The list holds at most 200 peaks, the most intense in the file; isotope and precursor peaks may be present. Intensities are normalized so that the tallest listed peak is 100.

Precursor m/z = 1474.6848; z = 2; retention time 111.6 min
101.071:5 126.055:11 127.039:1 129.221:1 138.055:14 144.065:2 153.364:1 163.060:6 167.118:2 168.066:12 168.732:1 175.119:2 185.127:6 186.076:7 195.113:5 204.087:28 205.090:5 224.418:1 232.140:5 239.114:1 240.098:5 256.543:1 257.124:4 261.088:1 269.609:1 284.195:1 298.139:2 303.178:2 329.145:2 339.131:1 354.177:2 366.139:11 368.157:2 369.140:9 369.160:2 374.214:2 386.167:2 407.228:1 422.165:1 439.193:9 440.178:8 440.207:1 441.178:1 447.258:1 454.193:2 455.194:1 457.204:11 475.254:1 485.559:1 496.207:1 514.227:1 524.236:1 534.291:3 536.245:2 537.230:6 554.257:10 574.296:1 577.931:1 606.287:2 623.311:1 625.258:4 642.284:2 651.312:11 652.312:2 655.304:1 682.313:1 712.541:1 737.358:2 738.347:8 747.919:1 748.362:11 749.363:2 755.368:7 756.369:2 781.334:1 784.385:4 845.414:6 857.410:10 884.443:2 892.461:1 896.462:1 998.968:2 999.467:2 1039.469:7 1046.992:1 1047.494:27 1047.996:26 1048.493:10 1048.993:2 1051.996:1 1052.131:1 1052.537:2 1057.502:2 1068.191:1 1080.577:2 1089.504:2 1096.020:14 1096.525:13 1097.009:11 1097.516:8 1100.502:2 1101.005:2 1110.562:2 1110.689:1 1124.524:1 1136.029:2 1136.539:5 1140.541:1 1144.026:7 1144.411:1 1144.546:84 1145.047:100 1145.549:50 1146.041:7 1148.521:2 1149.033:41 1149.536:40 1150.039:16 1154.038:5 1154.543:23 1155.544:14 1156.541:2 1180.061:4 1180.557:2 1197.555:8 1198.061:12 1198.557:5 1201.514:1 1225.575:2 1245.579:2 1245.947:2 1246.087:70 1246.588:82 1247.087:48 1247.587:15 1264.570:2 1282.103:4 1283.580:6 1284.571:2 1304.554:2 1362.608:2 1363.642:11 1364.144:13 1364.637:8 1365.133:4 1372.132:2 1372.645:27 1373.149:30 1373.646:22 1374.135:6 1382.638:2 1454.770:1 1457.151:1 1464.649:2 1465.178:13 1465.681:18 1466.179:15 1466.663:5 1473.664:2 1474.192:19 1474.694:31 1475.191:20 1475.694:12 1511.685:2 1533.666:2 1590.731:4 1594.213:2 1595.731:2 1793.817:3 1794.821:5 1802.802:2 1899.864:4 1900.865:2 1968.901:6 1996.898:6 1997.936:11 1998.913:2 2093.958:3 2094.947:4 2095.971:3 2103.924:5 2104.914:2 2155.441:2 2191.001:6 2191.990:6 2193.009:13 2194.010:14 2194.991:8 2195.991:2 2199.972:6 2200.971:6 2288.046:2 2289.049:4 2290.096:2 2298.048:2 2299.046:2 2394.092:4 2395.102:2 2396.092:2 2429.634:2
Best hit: QEQAGQLPTGGGPSQEVEPAEGPEEAAAGR picked at isotope +1 (confidence 90%)
Modified residues: none | Calculated monoisotopic mass: 2946.3591 Da | Intensity explained: 51% | Source protein: Piezo-type mechanosensitive ion channel component 1 (PIEZO1, Q92508) | Location: 1471-1500 | Species: Homo sapiens | Neutral mass: 2947.355 Da (M+1 peak)
Fragment assignments:
- y24-18^2+i, 1145.047
- y24-18^2, 1144.546
- y26^2+i, 1246.588
- y26^2, 1246.087
- y24-18^2+2i, 1145.549
- y26^2+2i, 1247.087
- prec^2+i, 1474.694
- y12, 1154.543
- prec^2+2i, 1475.191
- prec^2, 1474.192
- prec-18^2+i, 1465.681
- y26^2+3i, 1247.587
- prec-18^2+2i, 1466.179
- y12+i, 1155.544
- y23+i, 2194.010
- prec-18^2, 1465.178
- y23, 2193.009
- prec^2+3i, 1475.694
- y23^2, 1097.009
- b4, 457.204
- y9, 857.410
- b3-17, 369.140
- b4-18, 439.193
- b7-17, 738.347
- b4-17, 440.178
- y23^2+i, 1097.516
- b7, 755.368
- y13, 1283.580
- y2, 232.140
- y12-18, 1136.539
- b2-18, 240.098
- a1, 101.071
- b18+i, 1794.821
- int. QAG, 257.124
- y24-17, 2289.049
- b6-17, 625.258
- b18, 1793.817
- y4, 374.214
- b3-18, 368.157
- b6, 642.284
- b3, 386.167
- y3, 303.178
- b7+i, 756.369
- int. EQA, 329.145
- y15, 1511.685
- y12+2i, 1156.541
- int. EPA, 298.139
- y1, 175.119
- b7-18, 737.358
- y6, 574.296
- b5, 514.227
- b12, 1124.524
- b4-17+i, 441.178

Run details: Organism: Homo sapiens. Recorded for this sample: material: cells; strain: 143B.TK- and its rho0 derivative (mixed); method: SILAC labelling, Q Exactive; silac mix: rho0 cells versus parental 143B.TK- cells. Protease: trypsin. Dissociation method: HCD.